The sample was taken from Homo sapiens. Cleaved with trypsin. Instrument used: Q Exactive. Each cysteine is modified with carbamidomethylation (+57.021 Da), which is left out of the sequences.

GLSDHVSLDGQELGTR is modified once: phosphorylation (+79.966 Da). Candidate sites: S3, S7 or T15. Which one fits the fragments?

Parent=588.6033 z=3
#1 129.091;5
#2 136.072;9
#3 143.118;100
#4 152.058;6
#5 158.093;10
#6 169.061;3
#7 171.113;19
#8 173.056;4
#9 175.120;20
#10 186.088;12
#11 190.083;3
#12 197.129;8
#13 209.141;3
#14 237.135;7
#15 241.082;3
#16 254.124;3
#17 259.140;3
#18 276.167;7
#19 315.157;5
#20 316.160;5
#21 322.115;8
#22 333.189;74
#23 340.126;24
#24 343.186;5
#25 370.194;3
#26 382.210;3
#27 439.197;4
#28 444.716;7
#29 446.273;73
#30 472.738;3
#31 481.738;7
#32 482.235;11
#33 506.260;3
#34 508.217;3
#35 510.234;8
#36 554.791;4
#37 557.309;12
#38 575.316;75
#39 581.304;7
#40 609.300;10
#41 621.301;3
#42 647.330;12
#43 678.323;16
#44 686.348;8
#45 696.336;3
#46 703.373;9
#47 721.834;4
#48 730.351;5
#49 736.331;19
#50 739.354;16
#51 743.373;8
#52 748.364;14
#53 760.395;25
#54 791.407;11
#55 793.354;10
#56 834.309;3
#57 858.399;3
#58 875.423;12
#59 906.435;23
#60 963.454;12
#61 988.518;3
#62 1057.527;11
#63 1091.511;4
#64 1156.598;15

The position is S7, as in GLSDHVS(ph)LDGQELGTR. A modification at S7 accounts for b5 at 510.234 and b6 at 609.300, whereas one at S3 does not. Putting the modification on S7 matches y3 at 333.189, y4 at 446.273 and y5 at 575.316; putting it on T15 does not.

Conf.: 99%
Fragment matches: 175.120 [y1] | 276.167 [y2] | 333.189 [y3] | 446.273 [y4] | 575.316 [y5] | 703.373 [y6] | 760.395 [y7] | 875.423 [y8] | 171.113 [b2] | 510.234 [b5] | 609.300 [b6] | 158.093 [y1-NH3] | 259.140 [y2-NH3] | 316.160 [y3-NH3] | 557.309 [y5-H2O] | 686.348 [y6-NH3] | 343.186 [y6-H2O++] | 743.373 [y7-NH3] | 858.399 [y8-NH3] | 1057.527 [y10-H3PO4] | 1156.598 [y11-H3PO4] | 647.330 [y12-H3PO4++] | 748.364 [y14-H3PO4++] | 678.323 [b7-H3PO4] | 791.407 [b8-H3PO4] | 906.435 [b9-H3PO4] | 963.454 [b10-H3PO4] | 482.235 [b10-H3PO4++] | 1091.511 [b11-H3PO4] | 143.118 [a2] | 581.304 [a6] | 173.056 [internal DG] | 186.088 [internal GQ] | 209.141 [internal HV-CO] | 237.135 [internal HV] | 322.115 [internal SDH-H2O] | 340.126 [internal SDH] | 439.197 [internal SDHV]